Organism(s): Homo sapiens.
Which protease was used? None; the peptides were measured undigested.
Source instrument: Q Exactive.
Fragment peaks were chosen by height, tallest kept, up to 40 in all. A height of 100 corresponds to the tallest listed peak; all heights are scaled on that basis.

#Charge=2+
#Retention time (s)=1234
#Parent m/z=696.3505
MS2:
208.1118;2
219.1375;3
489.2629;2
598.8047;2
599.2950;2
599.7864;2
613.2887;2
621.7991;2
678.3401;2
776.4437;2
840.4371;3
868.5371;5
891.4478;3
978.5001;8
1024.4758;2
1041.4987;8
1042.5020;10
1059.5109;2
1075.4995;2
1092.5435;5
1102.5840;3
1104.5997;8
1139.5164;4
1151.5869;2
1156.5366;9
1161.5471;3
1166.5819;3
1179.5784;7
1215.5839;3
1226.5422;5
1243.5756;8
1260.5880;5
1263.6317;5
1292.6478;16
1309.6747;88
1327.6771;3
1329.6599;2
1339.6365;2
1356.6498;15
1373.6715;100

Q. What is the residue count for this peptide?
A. The peptide has 12 residues.

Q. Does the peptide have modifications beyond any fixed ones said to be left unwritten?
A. Yes, the peptide has oxidation on M3.

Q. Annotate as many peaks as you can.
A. 219.1375 = y2 +SL, 891.4478 = y8, 1166.5819 = y10 +M(ox)K, 1263.6317 = y11 +P, 1059.5109 = b9, 1260.5880 = b11 +NS, 1102.5840 = y10-CH4SO, 208.1118 = b2-H2O, 840.4371 = b7-NH3, 1041.4987 = b9-H2O, 1042.5020 = b9-NH3, 1156.5366 = b10-NH3, 1243.5756 = b11-NH3, 621.7991 = b11-H2O++

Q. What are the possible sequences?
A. QPM(ox)KRTVSDNSL
Probability: 99%
Alternative assignments: none

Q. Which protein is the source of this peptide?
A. Formin-binding protein 1 (FNBP1, Q96RU3), residues 289 to 300.

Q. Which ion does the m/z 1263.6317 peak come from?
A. m/z 1263.6317, ion y11, the last 11 residues (PMKRTVSDNSL), charge 1+.

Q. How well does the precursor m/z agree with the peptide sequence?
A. By calculation the m/z is 696.3510, which means an error of -0.7 ppm.

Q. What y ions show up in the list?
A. y2, y8, y10 and y11.